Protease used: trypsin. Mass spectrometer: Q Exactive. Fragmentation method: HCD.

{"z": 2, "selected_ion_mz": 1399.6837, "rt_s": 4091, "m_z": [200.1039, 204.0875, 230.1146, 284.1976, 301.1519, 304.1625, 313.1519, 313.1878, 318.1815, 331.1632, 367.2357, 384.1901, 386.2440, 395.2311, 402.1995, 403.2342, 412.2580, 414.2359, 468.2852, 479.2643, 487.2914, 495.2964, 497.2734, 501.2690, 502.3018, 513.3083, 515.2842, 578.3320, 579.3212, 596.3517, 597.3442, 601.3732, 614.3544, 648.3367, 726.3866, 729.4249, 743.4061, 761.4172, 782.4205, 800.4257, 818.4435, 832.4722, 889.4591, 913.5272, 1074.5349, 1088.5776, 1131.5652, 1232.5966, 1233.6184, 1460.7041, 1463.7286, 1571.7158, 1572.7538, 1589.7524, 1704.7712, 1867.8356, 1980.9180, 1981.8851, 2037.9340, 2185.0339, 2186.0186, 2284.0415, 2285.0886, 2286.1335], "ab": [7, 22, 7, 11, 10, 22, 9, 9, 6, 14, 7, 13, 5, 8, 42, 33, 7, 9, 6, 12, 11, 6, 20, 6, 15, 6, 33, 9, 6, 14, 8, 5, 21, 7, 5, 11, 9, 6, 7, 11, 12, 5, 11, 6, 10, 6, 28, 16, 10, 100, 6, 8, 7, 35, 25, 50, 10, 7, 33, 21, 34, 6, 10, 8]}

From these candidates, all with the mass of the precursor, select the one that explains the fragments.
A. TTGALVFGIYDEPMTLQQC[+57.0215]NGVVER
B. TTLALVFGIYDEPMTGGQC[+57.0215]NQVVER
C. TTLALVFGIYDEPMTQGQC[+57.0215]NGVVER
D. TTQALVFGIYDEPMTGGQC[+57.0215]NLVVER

D, TTQALVFGIYDEPMTGGQC[+57.0215]NLVVER.

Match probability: 0.99
Fragment matches: y2+ at 304.1625, y3+ at 403.2342, y4+ at 502.3018, y6+ at 729.4249, y7+ at 889.4591, y9+ at 1074.5349, y10+ at 1131.5652, y11+ at 1232.5966, y13+ at 1460.7041, y14+ at 1589.7524, y15+ at 1704.7712, y16+ at 1867.8356, y17+ at 1980.9180, y18+ at 2037.9340, y19+ at 2185.0339, y20+ at 2284.0415, b3+ at 331.1632, b4+ at 402.1995, b5+ at 515.2842, b6+ at 614.3544, b7+ at 761.4172, b8+ at 818.4435, y14-H2O+ at 1571.7158, b3-H2O+ at 313.1519, b4-H2O+ at 384.1901, b5-H2O+ at 497.2734, b6-H2O+ at 596.3517, b7-H2O+ at 743.4061, b8-H2O+ at 800.4257, b9-H2O+ at 913.5272, a5+ at 487.2914, QA internal at 200.1039, TQ internal at 230.1146, ALV internal at 284.1976, TQA internal at 301.1519, QAL internal at 313.1878, FGI internal at 318.1815, QALV internal at 412.2580, TQAL internal at 414.2359